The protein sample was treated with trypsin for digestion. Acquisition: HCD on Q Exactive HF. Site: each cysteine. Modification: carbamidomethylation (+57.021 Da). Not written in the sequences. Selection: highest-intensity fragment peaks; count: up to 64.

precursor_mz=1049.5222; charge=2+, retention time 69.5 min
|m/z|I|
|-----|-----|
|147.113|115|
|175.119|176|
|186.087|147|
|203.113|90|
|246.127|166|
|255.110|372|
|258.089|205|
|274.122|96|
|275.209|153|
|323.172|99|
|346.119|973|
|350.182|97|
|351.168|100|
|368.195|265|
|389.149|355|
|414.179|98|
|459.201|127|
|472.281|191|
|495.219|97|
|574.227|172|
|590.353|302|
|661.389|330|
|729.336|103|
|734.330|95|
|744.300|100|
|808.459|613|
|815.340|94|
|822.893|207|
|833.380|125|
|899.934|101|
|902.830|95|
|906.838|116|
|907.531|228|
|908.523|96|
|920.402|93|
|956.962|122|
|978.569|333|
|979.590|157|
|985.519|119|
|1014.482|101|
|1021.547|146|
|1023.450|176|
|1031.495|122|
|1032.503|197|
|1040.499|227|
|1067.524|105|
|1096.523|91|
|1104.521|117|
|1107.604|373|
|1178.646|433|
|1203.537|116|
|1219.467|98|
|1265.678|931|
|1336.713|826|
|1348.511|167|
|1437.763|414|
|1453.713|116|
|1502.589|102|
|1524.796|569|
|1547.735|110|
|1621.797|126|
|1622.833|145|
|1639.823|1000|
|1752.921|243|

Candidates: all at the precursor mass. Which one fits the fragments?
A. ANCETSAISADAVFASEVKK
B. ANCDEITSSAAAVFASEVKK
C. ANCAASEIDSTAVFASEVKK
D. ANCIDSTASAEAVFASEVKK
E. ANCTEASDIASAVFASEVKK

Result: D, ANCIDSTASAEAVFASEVKK. Matched ions (b and y): 11 for A, 11 for B, 11 for C, 20 for D and 11 for E.

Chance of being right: 90%
Fragment annotation: 1639.823: y16 | 346.119: b3 | 1265.678: y12 | 1336.713: y13 | 808.459: y7 | 1524.796: y15 | 1178.646: y11 | 1437.763: y14 | 1107.604: y10 | 389.149: int(CID) | 978.569: y9 | 661.389: y6 | 590.353: y5 | 1752.921: y17 | 907.531: y8 | 1040.499: precursor-H2O++ | 574.227: b5 | 246.127: int(CI-CO) | 275.209: y2 | 186.087: b2 | 459.201: b4 | 1621.797: y16-H2O | 956.962: y18++ | 147.113: y1 | 744.300: b7-H2O | 274.122: int(CI) | 815.340: b8-H2O